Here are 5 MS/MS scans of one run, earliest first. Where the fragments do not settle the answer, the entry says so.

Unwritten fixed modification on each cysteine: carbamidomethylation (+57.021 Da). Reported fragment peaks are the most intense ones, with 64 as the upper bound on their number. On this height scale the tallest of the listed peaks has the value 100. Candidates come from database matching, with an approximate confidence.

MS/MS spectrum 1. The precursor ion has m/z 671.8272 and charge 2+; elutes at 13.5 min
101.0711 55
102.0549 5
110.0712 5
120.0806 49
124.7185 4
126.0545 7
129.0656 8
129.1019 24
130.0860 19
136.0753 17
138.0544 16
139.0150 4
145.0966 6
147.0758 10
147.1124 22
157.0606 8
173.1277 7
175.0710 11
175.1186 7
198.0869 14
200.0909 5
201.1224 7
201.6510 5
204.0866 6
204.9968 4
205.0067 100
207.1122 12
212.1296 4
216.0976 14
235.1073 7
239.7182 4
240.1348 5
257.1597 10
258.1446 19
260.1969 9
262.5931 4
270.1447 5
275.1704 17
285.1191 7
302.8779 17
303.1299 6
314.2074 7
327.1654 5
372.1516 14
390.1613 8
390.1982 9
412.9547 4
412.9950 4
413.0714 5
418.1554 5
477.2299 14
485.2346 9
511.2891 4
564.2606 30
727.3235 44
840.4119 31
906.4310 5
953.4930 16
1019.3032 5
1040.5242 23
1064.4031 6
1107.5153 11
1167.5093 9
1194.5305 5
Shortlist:
  SSQSLLYSSN(deam)QK: very strong
PTMs: deamidation on N10
Explained intensity: 52%
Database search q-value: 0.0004
Peaks accounted for:
101.0711 55 imm(Q)
102.0549 5 n/a
110.0712 5 n/a
120.0806 49 n/a
124.7185 4 n/a
126.0545 7 n/a
129.0656 8 n/a
129.1019 24 y1-H2O
130.0860 19 y1-NH3
136.0753 17 imm(Y)
138.0544 16 n/a
139.0150 4 n/a
145.0966 6 n/a
147.0758 10 a2
147.1124 22 y1
157.0606 8 b2-H2O
173.1277 7 n/a
175.0710 11 b2
175.1186 7 n/a
198.0869 14 n/a
200.0909 5 n/a
201.1224 7 n/a
201.6510 5 n/a
204.0866 6 n/a
204.9968 4 n/a
205.0067 100 n/a
207.1122 12 n/a
212.1296 4 n/a
216.0976 14 n/a
235.1073 7 n/a
239.7182 4 n/a
240.1348 5 n/a
257.1597 10 y2-H2O
258.1446 19 y2-NH3
260.1969 9 n/a
262.5931 4 n/a
270.1447 5 n/a
275.1704 17 y2
285.1191 7 b3-H2O
302.8779 17 n/a
303.1299 6 b3
314.2074 7 internal SLL
327.1654 5 n/a
372.1516 14 b4-H2O
390.1613 8 b4
390.1982 9 y3
412.9547 4 n/a
412.9950 4 n/a
413.0714 5 n/a
418.1554 5 internal SSN(deam)Q
477.2299 14 y4
485.2346 9 b5-H2O
511.2891 4 n/a
564.2606 30 y5
727.3235 44 y6
840.4119 31 y7
906.4310 5 n/a
953.4930 16 y8
1019.3032 5 n/a
1040.5242 23 y9
1064.4031 6 n/a
1107.5153 11 n/a
1167.5093 9 n/a
1194.5305 5 n/a

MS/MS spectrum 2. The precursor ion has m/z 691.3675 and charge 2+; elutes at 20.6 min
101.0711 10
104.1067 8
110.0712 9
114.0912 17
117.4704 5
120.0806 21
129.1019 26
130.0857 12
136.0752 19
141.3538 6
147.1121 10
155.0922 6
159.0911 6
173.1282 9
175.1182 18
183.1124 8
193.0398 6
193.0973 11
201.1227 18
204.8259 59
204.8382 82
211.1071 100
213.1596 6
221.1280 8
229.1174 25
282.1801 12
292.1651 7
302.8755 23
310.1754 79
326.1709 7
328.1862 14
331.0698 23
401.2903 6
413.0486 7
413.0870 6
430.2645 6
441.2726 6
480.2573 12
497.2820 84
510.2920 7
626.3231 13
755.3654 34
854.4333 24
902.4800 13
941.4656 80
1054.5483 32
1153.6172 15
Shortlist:
  (ac)-VSVISVEEPPQR: strong
PTMs: acetylation on the N-terminus
Explained intensity: 58%
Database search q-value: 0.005
Organism: Mus musculus
Peaks accounted for:
101.0711 10 imm(Q)
104.1067 8 n/a
110.0712 9 n/a
114.0912 17 a1
117.4704 5 n/a
120.0806 21 n/a
129.1019 26 n/a
130.0857 12 n/a
136.0752 19 n/a
141.3538 6 n/a
147.1121 10 n/a
155.0922 6 n/a
159.0911 6 n/a
173.1282 9 n/a
175.1182 18 y1
183.1124 8 n/a
193.0398 6 n/a
193.0973 11 n/a
201.1227 18 a2
204.8259 59 n/a
204.8382 82 n/a
211.1071 100 b2-H2O
213.1596 6 internal VI
221.1280 8 n/a
229.1174 25 b2
282.1801 12 n/a
292.1651 7 n/a
302.8755 23 n/a
310.1754 79 b3-H2O
326.1709 7 n/a
328.1862 14 b3
331.0698 23 n/a
401.2903 6 n/a
413.0486 7 n/a
413.0870 6 n/a
430.2645 6 n/a
441.2726 6 b4
480.2573 12 y4-NH3
497.2820 84 y4
510.2920 7 b5-H2O
626.3231 13 y5
755.3654 34 y6
854.4333 24 y7
902.4800 13 n/a
941.4656 80 y8
1054.5483 32 y9
1153.6172 15 y10

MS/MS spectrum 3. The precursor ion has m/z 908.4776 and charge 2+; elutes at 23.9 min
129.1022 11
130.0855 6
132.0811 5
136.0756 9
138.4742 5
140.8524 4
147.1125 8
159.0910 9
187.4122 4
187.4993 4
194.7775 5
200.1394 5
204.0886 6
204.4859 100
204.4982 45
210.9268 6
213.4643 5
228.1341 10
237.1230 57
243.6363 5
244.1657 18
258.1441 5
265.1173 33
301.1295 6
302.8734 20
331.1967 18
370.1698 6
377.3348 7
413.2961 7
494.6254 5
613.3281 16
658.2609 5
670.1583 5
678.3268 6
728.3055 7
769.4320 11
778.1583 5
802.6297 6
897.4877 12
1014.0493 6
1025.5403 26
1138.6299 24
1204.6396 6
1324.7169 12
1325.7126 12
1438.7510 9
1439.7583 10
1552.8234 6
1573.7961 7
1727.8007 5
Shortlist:
  TYLNWLQQRP(ox)GQAPK: weak
Peaks accounted for:
129.1022 11 y1-H2O
130.0855 6 y1-NH3
132.0811 5 n/a
136.0756 9 imm(Y)
138.4742 5 n/a
140.8524 4 n/a
147.1125 8 y1
159.0910 9 imm(W)
187.4122 4 n/a
187.4993 4 n/a
194.7775 5 n/a
200.1394 5 internal LN-CO
204.0886 6 n/a
204.4859 100 n/a
204.4982 45 n/a
210.9268 6 n/a
213.4643 5 n/a
228.1341 10 internal LN
237.1230 57 a2
243.6363 5 n/a
244.1657 18 y2
258.1441 5 n/a
265.1173 33 b2
301.1295 6 internal NW
302.8734 20 n/a
331.1967 18 n/a
370.1698 6 internal P(ox)GQA
377.3348 7 n/a
413.2961 7 n/a
494.6254 5 n/a
613.3281 16 y6
658.2609 5 n/a
670.1583 5 n/a
678.3268 6 b5
728.3055 7 n/a
769.4320 11 y7
778.1583 5 n/a
802.6297 6 n/a
897.4877 12 y8
1014.0493 6 n/a
1025.5403 26 y9
1138.6299 24 y10
1204.6396 6 n/a
1324.7169 12 y11
1325.7126 12 y11 13C
1438.7510 9 y12
1439.7583 10 y12 13C
1552.8234 6 n/a
1573.7961 7 n/a
1727.8007 5 n/a

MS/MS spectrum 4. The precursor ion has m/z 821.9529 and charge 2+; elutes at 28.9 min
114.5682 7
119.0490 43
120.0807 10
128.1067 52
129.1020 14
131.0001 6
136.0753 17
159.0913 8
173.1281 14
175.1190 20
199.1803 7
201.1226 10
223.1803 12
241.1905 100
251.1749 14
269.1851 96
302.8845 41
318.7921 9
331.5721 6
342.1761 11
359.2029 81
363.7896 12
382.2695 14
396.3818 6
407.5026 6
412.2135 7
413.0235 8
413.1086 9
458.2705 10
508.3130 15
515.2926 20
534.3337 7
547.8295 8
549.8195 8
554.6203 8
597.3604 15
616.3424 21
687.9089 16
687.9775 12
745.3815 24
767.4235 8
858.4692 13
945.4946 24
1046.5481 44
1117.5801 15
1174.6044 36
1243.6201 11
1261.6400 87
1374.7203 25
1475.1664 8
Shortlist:
  (ac)-LLISGATSLETGVPSR: strong
PTMs: acetylation on the N-terminus
Explained intensity: 73%
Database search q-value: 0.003
Peaks accounted for:
114.5682 7 n/a
119.0490 43 n/a
120.0807 10 n/a
128.1067 52 a1
129.1020 14 n/a
131.0001 6 n/a
136.0753 17 n/a
159.0913 8 n/a
173.1281 14 internal IS-CO
175.1190 20 y1
199.1803 7 n/a
201.1226 10 internal IS
223.1803 12 n/a
241.1905 100 a2
251.1749 14 b2-H2O
269.1851 96 b2
302.8845 41 n/a
318.7921 9 n/a
331.5721 6 n/a
342.1761 11 y3-NH3
359.2029 81 y3
363.7896 12 n/a
382.2695 14 b3
396.3818 6 n/a
407.5026 6 n/a
412.2135 7 n/a
413.0235 8 n/a
413.1086 9 n/a
458.2705 10 y4
508.3130 15 b5-H2O
515.2926 20 y5
534.3337 7 n/a
547.8295 8 n/a
549.8195 8 n/a
554.6203 8 n/a
597.3604 15 b6
616.3424 21 y6
687.9089 16 n/a
687.9775 12 n/a
745.3815 24 y7
767.4235 8 b8-H2O
858.4692 13 y8
945.4946 24 y9
1046.5481 44 y10
1117.5801 15 y11
1174.6044 36 y12
1243.6201 11 y13-H2O
1261.6400 87 y13
1374.7203 25 y14
1475.1664 8 n/a

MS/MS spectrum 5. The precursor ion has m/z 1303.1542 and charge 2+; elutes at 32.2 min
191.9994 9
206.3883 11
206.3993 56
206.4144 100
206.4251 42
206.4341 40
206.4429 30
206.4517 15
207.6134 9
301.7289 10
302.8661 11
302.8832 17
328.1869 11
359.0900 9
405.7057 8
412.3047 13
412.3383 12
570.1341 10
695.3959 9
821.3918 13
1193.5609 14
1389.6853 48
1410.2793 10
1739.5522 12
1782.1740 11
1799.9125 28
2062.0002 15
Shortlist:
  DVLM(ox)TQTPLSLPVSLGDQASISCR with an M+1 precursor: weak
  DIVM(ox)TQTPLSLPVSLGDQASISCR with an M+1 precursor: very weak
More than one peptide fits the precursor and some of the fragments.
Peaks accounted for, assuming the first:
191.9994 9 n/a
206.3883 11 n/a
206.3993 56 n/a
206.4144 100 n/a
206.4251 42 n/a
206.4341 40 n/a
206.4429 30 n/a
206.4517 15 n/a
207.6134 9 n/a
301.7289 10 n/a
302.8661 11 n/a
302.8832 17 n/a
328.1869 11 b3
359.0900 9 n/a
405.7057 8 n/a
412.3047 13 n/a
412.3383 12 n/a
570.1341 10 n/a
695.3959 9 n/a
821.3918 13 y7
1193.5609 14 y11
1389.6853 48 y13
1410.2793 10 n/a
1739.5522 12 n/a
1782.1740 11 n/a
1799.9125 28 y17
2062.0002 15 n/a

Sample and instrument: The sample was sourced from Mus musculus. Sample details: genotype: wild type; treatment: IgG control pull-down. Digestion: trypsin. Instrument: Q Exactive (fragmentation by HCD).